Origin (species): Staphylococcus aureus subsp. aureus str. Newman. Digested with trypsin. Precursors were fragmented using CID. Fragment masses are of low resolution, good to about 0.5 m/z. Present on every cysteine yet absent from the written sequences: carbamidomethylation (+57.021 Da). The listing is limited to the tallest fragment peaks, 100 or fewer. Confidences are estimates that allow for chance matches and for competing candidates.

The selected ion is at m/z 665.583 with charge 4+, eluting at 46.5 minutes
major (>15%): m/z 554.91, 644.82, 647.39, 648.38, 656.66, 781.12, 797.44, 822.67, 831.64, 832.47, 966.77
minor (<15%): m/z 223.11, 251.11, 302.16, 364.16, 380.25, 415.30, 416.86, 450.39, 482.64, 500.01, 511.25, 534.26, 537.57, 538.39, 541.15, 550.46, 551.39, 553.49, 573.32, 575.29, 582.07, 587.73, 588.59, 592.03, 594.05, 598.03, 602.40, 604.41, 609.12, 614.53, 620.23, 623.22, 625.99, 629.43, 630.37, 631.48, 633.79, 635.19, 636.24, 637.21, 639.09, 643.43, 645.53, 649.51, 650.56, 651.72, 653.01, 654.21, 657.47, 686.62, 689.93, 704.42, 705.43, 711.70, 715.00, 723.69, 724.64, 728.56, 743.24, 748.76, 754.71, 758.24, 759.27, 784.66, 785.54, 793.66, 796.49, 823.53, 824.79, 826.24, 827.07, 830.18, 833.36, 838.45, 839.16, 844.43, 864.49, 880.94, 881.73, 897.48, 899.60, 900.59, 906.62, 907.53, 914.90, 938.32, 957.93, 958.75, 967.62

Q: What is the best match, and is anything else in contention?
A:
* GNVKETVGNVTDNKELEKEGQQDK 99%

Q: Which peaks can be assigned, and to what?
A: 575.29 y5 | 704.42 y6 | 723.69 y12²⁺ | 781.12 y13²⁺ | 831.64 y14²⁺ | 554.91 y14³⁺ | 587.73 y15³⁺ | 625.99 y16³⁺ | 966.77 y17²⁺ | 644.82 y17³⁺ | 754.71 y20³⁺ | 797.44 y21³⁺ | 830.18 y22³⁺ | 629.43 b6 | 728.56 b7 | 785.54 b8 | 899.60 b9 | 822.67 y14-H2O²⁺ | 705.43 y6 isotope | 900.59 b9 isotope

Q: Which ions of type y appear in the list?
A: y5, y6, y12, y13, y14, y15, y16, y17, y20, y21 and y22.

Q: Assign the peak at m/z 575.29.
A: At m/z 575.29 the ion is y5, which denotes the last 5 residues (GQQDK), charge 1+.